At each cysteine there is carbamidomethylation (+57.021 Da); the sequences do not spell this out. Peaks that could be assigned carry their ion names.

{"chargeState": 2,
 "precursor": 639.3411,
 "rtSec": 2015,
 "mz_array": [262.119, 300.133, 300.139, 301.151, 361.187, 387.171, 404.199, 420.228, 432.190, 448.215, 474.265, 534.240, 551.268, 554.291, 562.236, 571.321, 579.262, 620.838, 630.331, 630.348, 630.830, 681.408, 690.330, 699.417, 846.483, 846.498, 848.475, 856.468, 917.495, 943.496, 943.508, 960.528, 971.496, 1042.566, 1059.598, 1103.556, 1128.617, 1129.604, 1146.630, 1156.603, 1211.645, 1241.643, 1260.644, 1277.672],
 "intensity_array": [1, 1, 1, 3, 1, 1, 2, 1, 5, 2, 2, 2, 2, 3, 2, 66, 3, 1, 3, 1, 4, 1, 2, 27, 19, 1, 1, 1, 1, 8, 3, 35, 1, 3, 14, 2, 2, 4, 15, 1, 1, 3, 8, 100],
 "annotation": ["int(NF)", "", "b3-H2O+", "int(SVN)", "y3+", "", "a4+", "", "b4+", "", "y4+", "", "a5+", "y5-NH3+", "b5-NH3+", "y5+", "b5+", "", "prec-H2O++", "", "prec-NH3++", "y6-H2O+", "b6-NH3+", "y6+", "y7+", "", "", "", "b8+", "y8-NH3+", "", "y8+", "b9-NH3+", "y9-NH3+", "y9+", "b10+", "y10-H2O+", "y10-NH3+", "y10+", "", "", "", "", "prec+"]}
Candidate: MSVNFKPLADR
Chance of being right: 0.99
Elemental formula: C56H92N16O16S
Error: +6.1 ppm
Share of listed intensity explained: 92%
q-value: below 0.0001
Source protein: Co-chaperonin GroES (groES, A0A3M7L5Y8)
Residues: 1-11
Species: Chryseobacterium nematophagum
Neutral mass: 1276.668 Da

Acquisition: Species sampled: Chryseobacterium nematophagum. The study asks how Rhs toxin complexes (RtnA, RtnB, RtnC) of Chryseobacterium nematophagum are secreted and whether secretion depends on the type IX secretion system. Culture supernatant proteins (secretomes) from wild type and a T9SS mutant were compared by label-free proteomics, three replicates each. The sample: material: culture supernatant (secreted proteins); time: overnight culture; extract: TCA precipitation. The digest was prepared with trypsin. Note that the instrument was timsTOF HT.